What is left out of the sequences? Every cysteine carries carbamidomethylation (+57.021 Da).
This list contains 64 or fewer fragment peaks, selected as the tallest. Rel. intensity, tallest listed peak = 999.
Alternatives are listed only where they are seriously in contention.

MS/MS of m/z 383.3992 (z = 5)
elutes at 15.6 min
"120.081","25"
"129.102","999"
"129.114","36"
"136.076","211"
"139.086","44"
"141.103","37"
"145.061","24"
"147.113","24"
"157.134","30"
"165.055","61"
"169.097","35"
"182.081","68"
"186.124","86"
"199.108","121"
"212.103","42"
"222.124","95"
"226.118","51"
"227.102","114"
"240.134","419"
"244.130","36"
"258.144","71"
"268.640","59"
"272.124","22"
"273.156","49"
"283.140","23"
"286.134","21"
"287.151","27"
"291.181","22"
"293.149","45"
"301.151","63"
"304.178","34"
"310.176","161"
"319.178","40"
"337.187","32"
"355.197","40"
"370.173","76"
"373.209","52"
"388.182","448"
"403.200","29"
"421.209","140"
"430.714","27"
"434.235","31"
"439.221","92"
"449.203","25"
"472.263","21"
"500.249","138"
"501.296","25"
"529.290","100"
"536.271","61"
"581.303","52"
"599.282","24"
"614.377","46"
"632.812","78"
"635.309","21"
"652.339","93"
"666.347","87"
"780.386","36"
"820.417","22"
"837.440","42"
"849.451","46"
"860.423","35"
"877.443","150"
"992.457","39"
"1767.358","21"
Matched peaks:
* 182.081 = y(1)
* 310.176 = y(2)
* 439.221 = y(3)
* 536.271 = y(4)
* 268.640 = y(4)^2+
* 145.061 = b(2)
* 273.156 = b(3)
* 388.182 = b(4)
* 599.282 = b(6)
* 403.200 = b(11)^3+
* 632.812 = b(12)^2+
* 293.149 = y(2)-NH3
* 421.209 = y(3)-H2O
* 370.173 = b(4)-H2O
* 226.118 = internal-PAG
* 301.151 = internal-GKD
* 337.187 = internal-PEK-H2O
* 355.197 = internal-PEK
* 120.081 = imm F
* 129.114 = imm R
* 136.076 = imm Y
Proposed peptide: SGKDPNHFRPAGLPEKY, 99%
Mods: none
Chemical formula: C86H129N25O25
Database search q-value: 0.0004
Precursor neutral mass: 1911.960 Da
Residues whose order the peaks leave open: S1-G2, P5-N6, H7-A11

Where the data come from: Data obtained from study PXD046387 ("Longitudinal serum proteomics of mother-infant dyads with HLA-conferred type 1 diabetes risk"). This one is from Homo sapiens. Experimental condition: material: serum; clinical group: HLA-conferred type 1 diabetes risk; time: time of delivery. Protease used: trypsin. Run on Q Exactive HF, fragmented with HCD.